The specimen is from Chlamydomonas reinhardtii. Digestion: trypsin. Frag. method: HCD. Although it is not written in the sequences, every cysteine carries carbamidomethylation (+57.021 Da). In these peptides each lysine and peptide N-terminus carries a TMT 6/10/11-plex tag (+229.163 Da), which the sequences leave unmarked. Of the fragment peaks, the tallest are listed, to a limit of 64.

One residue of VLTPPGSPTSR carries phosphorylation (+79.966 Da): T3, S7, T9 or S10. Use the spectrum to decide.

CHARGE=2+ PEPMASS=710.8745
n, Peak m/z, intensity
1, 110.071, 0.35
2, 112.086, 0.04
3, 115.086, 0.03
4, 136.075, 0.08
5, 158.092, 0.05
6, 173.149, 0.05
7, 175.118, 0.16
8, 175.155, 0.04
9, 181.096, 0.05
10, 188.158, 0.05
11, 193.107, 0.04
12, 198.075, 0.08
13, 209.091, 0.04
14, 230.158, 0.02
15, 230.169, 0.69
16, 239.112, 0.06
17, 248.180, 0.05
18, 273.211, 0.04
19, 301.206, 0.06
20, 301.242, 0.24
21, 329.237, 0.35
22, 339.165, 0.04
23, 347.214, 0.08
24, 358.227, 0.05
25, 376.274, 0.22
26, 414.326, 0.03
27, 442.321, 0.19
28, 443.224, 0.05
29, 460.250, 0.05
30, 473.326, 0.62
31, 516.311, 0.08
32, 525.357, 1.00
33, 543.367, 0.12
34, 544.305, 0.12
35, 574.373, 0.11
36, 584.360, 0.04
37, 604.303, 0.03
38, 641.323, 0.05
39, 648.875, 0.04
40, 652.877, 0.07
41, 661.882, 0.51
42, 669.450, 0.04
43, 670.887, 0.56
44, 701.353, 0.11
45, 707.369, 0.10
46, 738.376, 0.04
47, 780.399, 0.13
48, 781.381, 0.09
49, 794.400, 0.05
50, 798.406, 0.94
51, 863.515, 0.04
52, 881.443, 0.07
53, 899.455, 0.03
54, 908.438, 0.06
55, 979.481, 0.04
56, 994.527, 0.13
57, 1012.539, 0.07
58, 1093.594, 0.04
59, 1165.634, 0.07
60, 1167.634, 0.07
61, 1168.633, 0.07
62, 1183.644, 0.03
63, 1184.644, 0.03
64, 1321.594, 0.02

What is seen for y6 at 604.303, y7 at 701.353 and y8 at 798.406 fits T3 and does not fit S7. Putting the modification on T3 matches y4 at 460.250, y7 at 701.353 and y8 at 798.406; putting it on T9 does not. The fragment evidence, y4 at 460.250, y7 at 701.353 and y8 at 798.406, agrees with T3 but not with S10. The location is T3: VLT(ph)PPGSPTSR.

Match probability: 99%
Fragment ions: 112.086 [immonium R-NH3], 158.092 [y1-NH3], 175.118 [y1], 230.169 [intact tag], 301.242 [a1], 329.237 [b1], 339.165 [int(PPGS)], 414.326 [a2], 442.321 [b2], 443.224 [y4-NH3], 460.250 [y4], 525.357 [b3-H3PO4], 604.303 [y6], 661.882 [parent-H3PO4++], 701.353 [y7], 780.399 [y8-H2O], 781.381 [y8-NH3], 798.406 [y8], 863.515 [b7-H3PO4], 881.443 [y9-H3PO4], 994.527 [y10-H3PO4]